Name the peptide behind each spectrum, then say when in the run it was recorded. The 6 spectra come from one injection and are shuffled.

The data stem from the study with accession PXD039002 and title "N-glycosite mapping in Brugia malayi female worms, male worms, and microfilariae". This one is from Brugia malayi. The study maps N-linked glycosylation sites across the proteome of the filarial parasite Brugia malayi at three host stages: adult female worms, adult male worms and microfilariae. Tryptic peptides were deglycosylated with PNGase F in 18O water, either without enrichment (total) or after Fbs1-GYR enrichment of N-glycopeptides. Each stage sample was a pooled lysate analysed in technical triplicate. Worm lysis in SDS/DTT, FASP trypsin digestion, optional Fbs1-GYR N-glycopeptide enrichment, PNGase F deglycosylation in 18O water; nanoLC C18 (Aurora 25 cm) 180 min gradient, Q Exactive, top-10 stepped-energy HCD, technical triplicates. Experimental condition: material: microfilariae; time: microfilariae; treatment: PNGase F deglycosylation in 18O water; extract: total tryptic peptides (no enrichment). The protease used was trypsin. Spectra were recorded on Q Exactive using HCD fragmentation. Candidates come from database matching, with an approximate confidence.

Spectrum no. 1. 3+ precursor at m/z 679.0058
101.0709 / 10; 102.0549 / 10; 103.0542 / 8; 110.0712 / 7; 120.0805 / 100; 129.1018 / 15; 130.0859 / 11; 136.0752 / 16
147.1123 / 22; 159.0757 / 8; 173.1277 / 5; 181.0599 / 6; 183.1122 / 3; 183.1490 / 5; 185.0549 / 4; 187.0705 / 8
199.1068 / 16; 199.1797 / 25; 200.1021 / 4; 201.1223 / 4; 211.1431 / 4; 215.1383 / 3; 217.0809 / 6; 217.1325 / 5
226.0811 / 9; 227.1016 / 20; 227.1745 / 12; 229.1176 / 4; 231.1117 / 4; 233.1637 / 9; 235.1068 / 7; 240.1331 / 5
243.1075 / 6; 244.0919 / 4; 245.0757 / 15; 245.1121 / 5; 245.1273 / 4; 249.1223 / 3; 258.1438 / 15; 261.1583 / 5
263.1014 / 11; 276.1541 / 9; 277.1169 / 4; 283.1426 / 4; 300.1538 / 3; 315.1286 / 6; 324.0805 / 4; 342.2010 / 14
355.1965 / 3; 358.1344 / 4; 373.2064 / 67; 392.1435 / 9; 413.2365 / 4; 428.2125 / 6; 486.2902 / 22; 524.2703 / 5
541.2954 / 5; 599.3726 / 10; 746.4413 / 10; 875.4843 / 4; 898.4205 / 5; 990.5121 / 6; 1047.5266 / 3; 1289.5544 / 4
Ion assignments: 147.1123 (y1 +K), 276.1541 (y2 +E), 373.2064 (y3 +P), 486.2902 (y4 +L), 599.3726 (y5 +I), 746.4413 (y6 +F), 875.4843 (y7 +E), 990.5121 (y8 +D), 227.1745 (b2 +LL), 342.2010 (b3 +D), 413.2365 (b4 +A), 541.2954 (b5 +Q), 898.4205 (b8 +NQD), 1289.5544 (b11 +FDE), 129.1018 (y1-H2O), 130.0859 (y1-NH3), 258.1438 (y2-H2O), 355.1965 (y3-H2O), 524.2703 (b5-NH3), 199.1797 (a2), 159.0757 (int DA-CO), 183.1490 (int LP-CO), 187.0705 (int DA), 199.1068 (int PE-CO), 200.1021 (int AQ), 201.1223 (int LD-CO), 211.1431 (int LP), 217.0809 (int DE-CO), 227.1016 (int PE), 229.1176 (int LD), 233.1637 (int FI-CO), 235.1068 (int DF-CO), 243.1075 (int QN), 244.0919 (int QD), 245.0757 (int DE), 249.1223 (int EF-CO), 261.1583 (int FI), 263.1014 (int DF), 277.1169 (int EF), 300.1538 (int LDA), 315.1286 (int DAQ), 358.1344 (int NQD), 392.1435 (int FDE), 428.2125 (int LDAQ), 101.0709 (Q immonium), 102.0549 (E immonium), 120.0805 (F immonium)
ID: LLDAQNQDFDEFILPEK - 99%
Recorded at 101.8 min

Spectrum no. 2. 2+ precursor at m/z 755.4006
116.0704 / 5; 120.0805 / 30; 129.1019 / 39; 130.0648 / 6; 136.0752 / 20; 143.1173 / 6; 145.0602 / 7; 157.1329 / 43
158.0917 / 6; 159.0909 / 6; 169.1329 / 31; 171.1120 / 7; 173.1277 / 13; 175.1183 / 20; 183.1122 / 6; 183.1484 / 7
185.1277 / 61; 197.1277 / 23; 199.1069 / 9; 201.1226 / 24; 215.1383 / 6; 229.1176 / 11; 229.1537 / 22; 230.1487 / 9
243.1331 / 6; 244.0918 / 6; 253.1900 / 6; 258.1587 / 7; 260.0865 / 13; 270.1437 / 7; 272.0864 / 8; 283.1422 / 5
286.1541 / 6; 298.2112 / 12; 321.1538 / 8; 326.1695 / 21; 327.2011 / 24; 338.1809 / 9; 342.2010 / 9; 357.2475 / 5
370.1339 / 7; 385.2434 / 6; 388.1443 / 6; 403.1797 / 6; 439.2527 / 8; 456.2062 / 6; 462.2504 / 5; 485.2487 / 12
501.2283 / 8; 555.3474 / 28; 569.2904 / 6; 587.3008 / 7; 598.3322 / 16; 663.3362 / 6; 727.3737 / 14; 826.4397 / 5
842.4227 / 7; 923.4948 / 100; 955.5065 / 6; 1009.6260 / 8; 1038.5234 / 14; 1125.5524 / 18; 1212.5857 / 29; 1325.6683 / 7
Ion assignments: 175.1183 (y1 +R), 338.1809 (y2 +Y), 485.2487 (y3 +F), 598.3322 (y4 +L), 727.3737 (y5 +E), 826.4397 (y6 +V), 923.4948 (y7 +P), 462.2504 (y7 2+), 1038.5234 (y8 +D), 1125.5524 (y9 +S), 1212.5857 (y10 +S), 1325.6683 (y11 +L), 663.3362 (y11 2+), 185.1277 (b2 +LA), 298.2112 (b3 +L), 385.2434 (b4 +S), 587.3008 (b6 +SD), 158.0917 (y1-NH3), 321.1538 (y2-NH3), 569.2904 (b6-H2O), 157.1329 (a2), 357.2475 (a4), 169.1329 (int PV-CO), 173.1277 (int LS-CO), 183.1122 (int LS-H2O), 197.1277 (int PV), 201.1226 (int LS), 215.1383 (int EL-CO), 229.1176 (int VE), 243.1331 (int EL), 326.1695 (int PVE), 342.2010 (int VEL), 403.1797 (int LSSD), 439.2527 (int PVEL), 120.0805 (F immonium), 136.0752 (Y immonium)
ID: LALSSDPVELFYR - 99%
Recorded at 112.4 min

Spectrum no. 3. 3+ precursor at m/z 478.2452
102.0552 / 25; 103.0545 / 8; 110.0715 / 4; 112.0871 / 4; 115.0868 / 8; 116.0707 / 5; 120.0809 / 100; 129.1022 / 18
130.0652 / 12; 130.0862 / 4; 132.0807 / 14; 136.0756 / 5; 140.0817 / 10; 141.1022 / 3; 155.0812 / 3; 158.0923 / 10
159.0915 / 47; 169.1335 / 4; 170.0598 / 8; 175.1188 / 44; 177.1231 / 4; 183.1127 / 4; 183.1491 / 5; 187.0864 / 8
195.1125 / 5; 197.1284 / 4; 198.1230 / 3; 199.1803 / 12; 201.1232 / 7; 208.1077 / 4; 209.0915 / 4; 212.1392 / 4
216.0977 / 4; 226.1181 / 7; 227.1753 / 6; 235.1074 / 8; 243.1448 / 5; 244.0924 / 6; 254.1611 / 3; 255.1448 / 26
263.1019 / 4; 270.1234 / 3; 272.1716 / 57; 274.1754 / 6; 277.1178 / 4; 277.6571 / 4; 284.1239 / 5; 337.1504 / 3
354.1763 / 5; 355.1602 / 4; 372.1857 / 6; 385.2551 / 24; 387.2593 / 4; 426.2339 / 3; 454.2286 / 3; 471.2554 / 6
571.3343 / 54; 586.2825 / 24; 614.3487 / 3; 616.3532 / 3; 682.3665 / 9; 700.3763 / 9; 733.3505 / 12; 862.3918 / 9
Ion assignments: 175.1188 (y1 +R), 272.1716 (y2 +P), 385.2551 (y3 +I), 571.3343 (y4 +W), 700.3763 (y5 +E), 243.1448 (b2 +KN), 372.1857 (b3 +E), 471.2554 (b4 +V), 586.2825 (b5 +D), 733.3505 (b6 +F), 862.3918 (b7 +E), 158.0923 (y1-NH3), 254.1611 (y2-H2O), 255.1448 (y2-NH3), 277.6571 (y4-NH3 2+), 682.3665 (y5-H2O), 226.1181 (b2-NH3), 354.1763 (b3-H2O), 355.1602 (b3-NH3), 454.2286 (b4-NH3), 216.0977 (int NE-CO), 235.1074 (int DF-CO), 244.0924 (int NE), 263.1019 (int DF), 277.1178 (int FE), 102.0552 (E immonium), 112.0871 (R-NH3 immonium), 120.0809 (F immonium), 159.0915 (W immonium)
ID: KNEVDFEWIPR - 99%
Recorded at 73.8 min

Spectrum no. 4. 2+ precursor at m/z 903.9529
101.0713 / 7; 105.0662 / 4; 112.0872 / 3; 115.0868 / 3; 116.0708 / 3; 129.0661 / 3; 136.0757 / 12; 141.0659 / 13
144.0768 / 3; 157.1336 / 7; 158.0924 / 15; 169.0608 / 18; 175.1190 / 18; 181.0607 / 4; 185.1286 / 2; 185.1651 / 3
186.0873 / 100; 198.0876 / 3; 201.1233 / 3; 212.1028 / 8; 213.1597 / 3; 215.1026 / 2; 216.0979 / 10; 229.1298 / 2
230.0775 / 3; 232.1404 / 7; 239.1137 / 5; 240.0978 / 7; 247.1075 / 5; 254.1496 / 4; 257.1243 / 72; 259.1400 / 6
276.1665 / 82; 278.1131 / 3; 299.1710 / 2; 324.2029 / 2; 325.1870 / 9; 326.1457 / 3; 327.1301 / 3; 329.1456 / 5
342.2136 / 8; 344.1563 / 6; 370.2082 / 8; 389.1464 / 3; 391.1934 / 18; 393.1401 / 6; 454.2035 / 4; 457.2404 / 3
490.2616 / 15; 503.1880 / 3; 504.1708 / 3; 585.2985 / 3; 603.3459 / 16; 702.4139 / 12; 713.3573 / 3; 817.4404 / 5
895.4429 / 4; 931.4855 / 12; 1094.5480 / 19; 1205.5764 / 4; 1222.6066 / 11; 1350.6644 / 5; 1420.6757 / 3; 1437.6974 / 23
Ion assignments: 175.1190 (y1 +R), 276.1665 (y2 +T), 391.1934 (y3 +D), 490.2616 (y4 +V), 603.3459 (y5 +I), 702.4139 (y6 +V), 817.4404 (y7 +D), 931.4855 (y8 +N), 1094.5480 (y9 +Y), 1222.6066 (y10 +Q), 1350.6644 (y11 +Q), 1437.6974 (y12 +S), 186.0873 (b2 +AN), 257.1243 (b3 +A), 370.2082 (b4 +I), 457.2404 (b5 +S), 585.2985 (b6 +Q), 713.3573 (b7 +Q), 259.1400 (y2-NH3), 1205.5764 (y10-NH3), 1420.6757 (y12-NH3), 169.0608 (b2-NH3), 239.1137 (b3-H2O), 240.0978 (b3-NH3), 158.0924 (a2), 229.1298 (a3), 342.2136 (a4), 895.4429 (prec-NH3 2+), 157.1336 (int AI-CO), 185.1286 (int AI), 185.1651 (int VI-CO), 198.0876 (int SQ-H2O), 201.1233 (int IS), 213.1597 (int VI), 215.1026 (int DV), 216.0979 (int SQ), 230.0775 (int ND), 278.1131 (int YN), 299.1710 (int NAI), 326.1457 (int SQQ-H2O), 329.1456 (int NDV), 344.1563 (int SQQ), 393.1401 (int YND), 101.0713 (Q immonium), 112.0872 (R-NH3 immonium), 136.0757 (Y immonium)
ID: ANAISQQYNDVIVDTR - 99%
Recorded at 65.5 min

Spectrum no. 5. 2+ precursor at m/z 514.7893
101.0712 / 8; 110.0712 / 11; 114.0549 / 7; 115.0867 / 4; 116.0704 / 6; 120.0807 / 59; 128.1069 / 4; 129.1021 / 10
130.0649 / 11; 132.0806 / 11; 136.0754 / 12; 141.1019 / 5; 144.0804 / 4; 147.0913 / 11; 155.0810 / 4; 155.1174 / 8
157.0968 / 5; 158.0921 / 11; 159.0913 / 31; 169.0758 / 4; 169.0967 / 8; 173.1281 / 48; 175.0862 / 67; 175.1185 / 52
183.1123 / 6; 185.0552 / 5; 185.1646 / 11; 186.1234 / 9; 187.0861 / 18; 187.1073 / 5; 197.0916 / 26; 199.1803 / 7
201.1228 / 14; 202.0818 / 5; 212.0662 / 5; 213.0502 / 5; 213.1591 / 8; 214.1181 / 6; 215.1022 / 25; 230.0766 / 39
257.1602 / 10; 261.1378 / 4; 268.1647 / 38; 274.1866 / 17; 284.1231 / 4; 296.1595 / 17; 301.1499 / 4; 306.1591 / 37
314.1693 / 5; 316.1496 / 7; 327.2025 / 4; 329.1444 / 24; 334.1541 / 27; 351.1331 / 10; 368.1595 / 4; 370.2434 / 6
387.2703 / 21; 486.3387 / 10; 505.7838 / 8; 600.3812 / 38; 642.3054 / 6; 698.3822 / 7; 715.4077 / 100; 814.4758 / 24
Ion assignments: 175.1185 (y1 +R), 274.1866 (y2 +V), 387.2703 (y3 +L), 486.3387 (y4 +V), 600.3812 (y5 +N), 715.4077 (y6 +D), 814.4758 (y7 +V), 114.0549 (b1 +[Acetyl]-A), 215.1022 (b2 +T), 314.1693 (b3 +V), 642.3054 (b6 +DNV), 158.0921 (y1-NH3), 257.1602 (y2-NH3), 370.2434 (y3-NH3), 698.3822 (y6-NH3), 197.0916 (b2-H2O), 296.1595 (b3-H2O), 187.1073 (a2), 505.7838 (prec-H2O 2+), 316.1496 (int TVD), 327.2025 (int NVL), 329.1444 (int VDN)
ID: [Acetyl]-ATVDNVLVR - 99%
Recorded at 69.7 min

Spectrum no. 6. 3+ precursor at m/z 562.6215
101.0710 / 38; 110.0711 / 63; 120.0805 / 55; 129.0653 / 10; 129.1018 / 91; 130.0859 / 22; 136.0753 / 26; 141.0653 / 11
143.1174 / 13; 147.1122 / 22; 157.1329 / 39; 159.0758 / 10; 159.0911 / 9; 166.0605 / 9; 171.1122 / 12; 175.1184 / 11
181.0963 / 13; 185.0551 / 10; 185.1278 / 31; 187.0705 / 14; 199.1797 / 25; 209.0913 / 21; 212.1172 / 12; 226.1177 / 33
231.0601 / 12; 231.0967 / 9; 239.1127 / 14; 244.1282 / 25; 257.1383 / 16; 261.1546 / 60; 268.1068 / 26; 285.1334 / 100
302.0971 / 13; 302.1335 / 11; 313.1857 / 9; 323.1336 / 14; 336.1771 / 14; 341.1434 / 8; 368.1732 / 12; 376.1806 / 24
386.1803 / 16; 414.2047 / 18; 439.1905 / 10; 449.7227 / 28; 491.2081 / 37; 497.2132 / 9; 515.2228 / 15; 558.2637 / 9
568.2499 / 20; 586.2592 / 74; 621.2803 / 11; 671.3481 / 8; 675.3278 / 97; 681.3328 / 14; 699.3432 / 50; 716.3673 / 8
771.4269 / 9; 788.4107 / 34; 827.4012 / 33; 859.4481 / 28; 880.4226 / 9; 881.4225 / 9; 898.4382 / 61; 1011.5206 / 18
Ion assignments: 147.1122 (y1 +K), 261.1546 (y2 +N), 376.1806 (y3 +D), 491.2081 (y4 +D), 675.3278 (y6 +LA), 788.4107 (y7 +L), 859.4481 (y8 +A), 285.1334 (b2 +FH), 386.1803 (b3 +T), 515.2228 (b4 +E), 586.2592 (b5 +A), 699.3432 (b6 +L), 827.4012 (b7 +Q), 414.2047 (b7 2+), 898.4382 (b8 +A), 449.7227 (b8 2+), 1011.5206 (b9 +L), 129.1018 (y1-H2O), 130.0859 (y1-NH3), 244.1282 (y2-NH3), 368.1732 (b3-H2O), 497.2132 (b4-H2O), 568.2499 (b5-H2O), 681.3328 (b6-H2O), 880.4226 (b8-H2O), 257.1383 (a2), 558.2637 (a5), 671.3481 (a6), 157.1329 (int AL-CO), 159.0758 (int AD-CO), 185.1278 (int AL), 187.0705 (int AD), 231.0601 (int DD), 231.0967 (int TE), 239.1127 (int HT), 302.0971 (int ADD), 302.1335 (int TEA), 313.1857 (int ALQ), 439.1905 (int HTEA), 101.0710 (Q immonium), 110.0711 (H immonium), 120.0805 (F immonium), 881.4225 (b8-H2O isotope)
ID: FHTEALQALLADDNK - 99%
Recorded at 77.2 min